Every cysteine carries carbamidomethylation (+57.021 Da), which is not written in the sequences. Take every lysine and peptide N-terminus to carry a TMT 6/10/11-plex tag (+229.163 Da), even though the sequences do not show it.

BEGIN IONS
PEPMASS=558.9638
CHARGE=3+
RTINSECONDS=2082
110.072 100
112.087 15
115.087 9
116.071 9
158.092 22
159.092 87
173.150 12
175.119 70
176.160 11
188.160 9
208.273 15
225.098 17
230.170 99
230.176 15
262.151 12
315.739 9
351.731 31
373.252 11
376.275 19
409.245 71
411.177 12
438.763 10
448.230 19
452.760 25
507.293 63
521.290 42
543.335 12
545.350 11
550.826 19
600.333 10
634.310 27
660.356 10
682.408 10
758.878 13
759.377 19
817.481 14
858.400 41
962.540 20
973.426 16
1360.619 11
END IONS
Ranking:
  KDDSHWWSR - very strong, 99%
PTMs: only the fixed ones | Theoretical neutral mass: 1673.8680 Da | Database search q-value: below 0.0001
Interpreted peaks: {"immonium H": 110.072, "immonium R-NH3": 112.087, "y1-NH3": 158.092, "immonium W": 159.092, "y1": 175.119, "SH internal": 225.098, "cleaved tag": 230.170, "y2": 262.151, "b2++": 351.731, "b3++": 409.245, "SHW internal": 411.177, "y3": 448.230, "b4++": 452.760, "b5++": 521.290, "y4": 634.310, "b3": 817.481, "y6": 858.400, "y7": 973.426}

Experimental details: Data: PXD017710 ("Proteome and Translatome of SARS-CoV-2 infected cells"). The sample under study is from Homo sapiens. Recorded for this sample: run type: fraction series; material: cells; fraction: 7. enzyme=trypsin. Fragment spectra were generated by HCD and measured on Q Exactive HF.